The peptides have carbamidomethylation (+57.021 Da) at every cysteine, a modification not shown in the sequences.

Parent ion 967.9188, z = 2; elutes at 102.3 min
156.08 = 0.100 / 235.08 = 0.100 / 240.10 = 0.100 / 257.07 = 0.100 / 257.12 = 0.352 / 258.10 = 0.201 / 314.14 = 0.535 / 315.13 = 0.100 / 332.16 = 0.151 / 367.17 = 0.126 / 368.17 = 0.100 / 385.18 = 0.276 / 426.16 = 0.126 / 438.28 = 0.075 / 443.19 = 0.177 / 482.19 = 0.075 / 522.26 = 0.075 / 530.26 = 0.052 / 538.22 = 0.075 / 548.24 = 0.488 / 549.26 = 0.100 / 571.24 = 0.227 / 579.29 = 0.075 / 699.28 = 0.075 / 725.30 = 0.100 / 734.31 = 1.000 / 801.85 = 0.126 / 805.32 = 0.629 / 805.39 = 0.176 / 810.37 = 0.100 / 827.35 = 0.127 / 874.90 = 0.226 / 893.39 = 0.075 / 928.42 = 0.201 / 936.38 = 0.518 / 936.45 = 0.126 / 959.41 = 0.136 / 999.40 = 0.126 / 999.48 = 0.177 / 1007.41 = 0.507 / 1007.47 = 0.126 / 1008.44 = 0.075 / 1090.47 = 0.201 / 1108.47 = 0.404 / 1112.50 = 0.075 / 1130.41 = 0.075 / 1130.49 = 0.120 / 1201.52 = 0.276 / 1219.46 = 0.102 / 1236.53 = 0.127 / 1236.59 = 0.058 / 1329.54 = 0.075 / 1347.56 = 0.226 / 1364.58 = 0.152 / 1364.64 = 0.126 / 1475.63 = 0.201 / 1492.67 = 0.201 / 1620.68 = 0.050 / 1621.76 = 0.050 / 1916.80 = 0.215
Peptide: DAAGQQQQTAMAGEYAGTH, firm, 99%
Mods: none
Formula: C78H119N25O31S
Monoisotopic mass: 1933.8225 Da
Precursor error: +0.3 ppm
Share of listed intensity explained: 65%
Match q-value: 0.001
Neutral mass: 1933.823 Da
Order not shown by the fragments: D1-A2, A3-G4, G13-E14
Peaks accounted for:
156.08 = 0.100 (y1) / 235.08 = 0.100 (unknown) / 240.10 = 0.100 (b3-H2O) / 257.07 = 0.100 (unknown) / 257.12 = 0.352 (y2) / 258.10 = 0.201 (unknown) / 314.14 = 0.535 (y3) / 315.13 = 0.100 (b4) / 332.16 = 0.151 (unknown) / 367.17 = 0.126 (y4-H2O) / 368.17 = 0.100 (unknown) / 385.18 = 0.276 (y4) / 426.16 = 0.126 (b5-NH3) / 438.28 = 0.075 (unknown) / 443.19 = 0.177 (b5) / 482.19 = 0.075 (unknown) / 522.26 = 0.075 (unknown) / 530.26 = 0.052 (unknown) / 538.22 = 0.075 (unknown) / 548.24 = 0.488 (y5) / 549.26 = 0.100 (unknown) / 571.24 = 0.227 (b6) / 579.29 = 0.075 (unknown) / 699.28 = 0.075 (unknown) / 725.30 = 0.100 (unknown) / 734.31 = 1.000 (y7) / 801.85 = 0.126 (y15-H2O^2) / 805.32 = 0.629 (unknown) / 805.39 = 0.176 (unknown) / 810.37 = 0.100 (unknown) / 827.35 = 0.127 (unknown) / 874.90 = 0.226 (y17^2) / 893.39 = 0.075 (unknown) / 928.42 = 0.201 (b9) / 936.38 = 0.518 (y9) / 936.45 = 0.126 (unknown) / 959.41 = 0.136 (precursor-NH3^2) / 999.40 = 0.126 (unknown) / 999.48 = 0.177 (unknown) / 1007.41 = 0.507 (y10) / 1007.47 = 0.126 (unknown) / 1008.44 = 0.075 (unknown) / 1090.47 = 0.201 (y11-H2O) / 1108.47 = 0.404 (y11) / 1112.50 = 0.075 (unknown) / 1130.41 = 0.075 (unknown) / 1130.49 = 0.120 (b11) / 1201.52 = 0.276 (b12) / 1219.46 = 0.102 (unknown) / 1236.53 = 0.127 (y12) / 1236.59 = 0.058 (unknown) / 1329.54 = 0.075 (unknown) / 1347.56 = 0.226 (y13-NH3) / 1364.58 = 0.152 (y13) / 1364.64 = 0.126 (unknown) / 1475.63 = 0.201 (y14-NH3) / 1492.67 = 0.201 (y14) / 1620.68 = 0.050 (y15) / 1621.76 = 0.050 (unknown) / 1916.80 = 0.215 (unknown)

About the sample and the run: The study asks how abscisic acid signalling through protein phosphorylation changes during after-ripening, when barley seed dormancy is lost. Phosphoproteomes of embryos from barley grains were compared. The sample: organism: Hordeum vulgare; material: seed embryo; extract: phosphopeptide enrichment (HAMMOC). The proteins underwent trypsin digestion. The instrument was TripleTOF 5600.